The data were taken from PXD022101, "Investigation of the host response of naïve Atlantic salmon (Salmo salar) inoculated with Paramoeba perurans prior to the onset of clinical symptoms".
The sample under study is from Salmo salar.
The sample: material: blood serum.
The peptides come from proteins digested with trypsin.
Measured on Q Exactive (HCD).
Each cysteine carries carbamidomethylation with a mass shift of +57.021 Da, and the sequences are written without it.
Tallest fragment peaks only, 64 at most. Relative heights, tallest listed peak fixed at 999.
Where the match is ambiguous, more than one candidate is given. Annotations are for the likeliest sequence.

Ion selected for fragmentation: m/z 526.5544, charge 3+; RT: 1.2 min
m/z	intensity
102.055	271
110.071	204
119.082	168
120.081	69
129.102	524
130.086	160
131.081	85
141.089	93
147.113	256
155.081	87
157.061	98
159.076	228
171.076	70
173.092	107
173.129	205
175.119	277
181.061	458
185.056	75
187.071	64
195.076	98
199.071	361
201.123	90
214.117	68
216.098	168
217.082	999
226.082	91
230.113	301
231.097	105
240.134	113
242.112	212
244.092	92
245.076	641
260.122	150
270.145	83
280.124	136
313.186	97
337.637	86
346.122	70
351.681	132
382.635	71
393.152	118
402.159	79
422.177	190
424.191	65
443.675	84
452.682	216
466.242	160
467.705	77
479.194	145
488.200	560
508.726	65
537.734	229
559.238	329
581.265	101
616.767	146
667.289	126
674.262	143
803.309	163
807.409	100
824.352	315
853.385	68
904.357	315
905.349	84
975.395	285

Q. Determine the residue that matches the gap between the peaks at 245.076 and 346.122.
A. Subtraction gives 101.046, which matches the residue mass of threonine (T) (101.048).

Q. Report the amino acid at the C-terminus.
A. That is arginine (R).

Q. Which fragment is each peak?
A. {"y1 +R": 175.119, "y3 +SC": 422.177, "y4 +H": 559.238, "y4 2+": 280.124, "y5 +D": 674.262, "y5 2+": 337.637, "y6 +E": 803.309, "y6 2+": 402.159, "y7 +T": 904.357, "y7 2+": 452.682, "y8 +A": 975.395, "y8 2+": 488.200, "y9 2+ +V": 537.734, "y11 2+ +GT": 616.767, "y12 2+ +T": 667.289, "b2 +DE": 245.076, "b3 +T": 346.122, "y6-H2O 2+": 393.152, "y7-H2O 2+": 443.675, "y8-H2O 2+": 479.194, "a2": 217.082, "internal TG-CO": 131.081, "internal AT-H2O": 155.081, "internal TG": 159.076, "internal AT": 173.092, "internal TV-CO": 173.129, "internal TV": 201.123, "internal ET": 231.097, "internal TGT-H2O": 242.112, "internal TGT": 260.122, "E immonium": 102.055, "H immonium": 110.071}

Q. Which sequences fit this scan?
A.
* DETGTVATEDHSCR: firm

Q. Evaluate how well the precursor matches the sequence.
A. Using the theoretical m/z of 526.5547, one obtains an error of -0.6 ppm.

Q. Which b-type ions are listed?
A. b2 and b3.